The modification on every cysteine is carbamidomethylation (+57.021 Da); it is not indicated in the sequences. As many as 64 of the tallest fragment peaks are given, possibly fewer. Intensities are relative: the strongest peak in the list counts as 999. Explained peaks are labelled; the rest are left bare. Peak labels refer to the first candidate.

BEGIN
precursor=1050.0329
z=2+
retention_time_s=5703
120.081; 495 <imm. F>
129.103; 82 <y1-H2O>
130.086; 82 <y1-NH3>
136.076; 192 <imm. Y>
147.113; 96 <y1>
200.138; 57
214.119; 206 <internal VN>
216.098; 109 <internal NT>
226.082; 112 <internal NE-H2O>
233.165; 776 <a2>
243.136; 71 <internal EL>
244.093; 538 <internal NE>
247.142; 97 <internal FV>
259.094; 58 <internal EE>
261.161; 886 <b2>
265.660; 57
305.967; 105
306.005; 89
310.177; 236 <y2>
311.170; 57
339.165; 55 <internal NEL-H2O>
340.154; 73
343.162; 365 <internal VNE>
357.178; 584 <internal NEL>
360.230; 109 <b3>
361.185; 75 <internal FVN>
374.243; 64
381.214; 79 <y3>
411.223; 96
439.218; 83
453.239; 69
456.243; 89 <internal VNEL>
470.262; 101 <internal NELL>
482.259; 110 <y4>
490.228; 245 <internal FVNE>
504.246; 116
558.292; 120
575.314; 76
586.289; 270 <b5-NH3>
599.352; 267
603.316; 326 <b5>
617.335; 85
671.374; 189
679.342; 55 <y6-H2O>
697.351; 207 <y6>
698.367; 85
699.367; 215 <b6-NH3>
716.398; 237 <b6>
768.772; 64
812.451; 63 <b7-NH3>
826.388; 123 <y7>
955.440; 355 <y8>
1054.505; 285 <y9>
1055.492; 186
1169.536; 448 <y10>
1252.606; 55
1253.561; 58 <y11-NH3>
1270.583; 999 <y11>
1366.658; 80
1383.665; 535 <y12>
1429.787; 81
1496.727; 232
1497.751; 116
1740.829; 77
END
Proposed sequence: IFVNELLTDVEENTTAYK (near certain, 99%)
Modifications: none
Chemical formula: C94H147N21O33
Mass error: +2.0 ppm
Matched intensity: 80%
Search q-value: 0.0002
Protein match: Thiamine biosynthesis protein ThiF (thiF, Q186R2)
Protein positions: 6-23
Species: Clostridioides difficile
Order not fixed by the main ion series: I1-F2, N4-E5, N13-T14

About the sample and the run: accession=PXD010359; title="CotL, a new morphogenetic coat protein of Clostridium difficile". Organism(s): Clostridioides difficile 630. Sample details: strain: 630; material: spores; extract: total spore proteins, urea 8 M. The protease here was trypsin. MS instrument: Q Exactive HF | fragmentation: HCD.